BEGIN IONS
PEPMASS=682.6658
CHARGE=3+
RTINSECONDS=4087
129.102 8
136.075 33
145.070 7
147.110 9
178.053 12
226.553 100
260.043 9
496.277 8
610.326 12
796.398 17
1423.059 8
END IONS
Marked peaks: 136.075 imm. Y; 796.398 y6; 610.326 y5; 147.110 y1; 129.102 y1-H2O; 496.277 y4
Possible sequences:
#1 LKENDSIASEYWNFTTK (prob. 90%)
Error: +0.7 ppm | Matched intensity: 39% | Backbone bonds with an ion: 4 of 16 | Source protein: Fibronectin type III domain-containing protein (Ferpe_0089, H9U9Q8) | Species: Fervidobacterium pennivorans | Observed mass: 2044.976 Da

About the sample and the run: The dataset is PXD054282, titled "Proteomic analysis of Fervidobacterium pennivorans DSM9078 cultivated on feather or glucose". This sample is of Fervidobacterium pennivorans DSM 9078 origin. Experimental condition: strain: DSM 9078; genome: CP003260. The digestion used trypsin. Instrument: Orbitrap Exploris 480.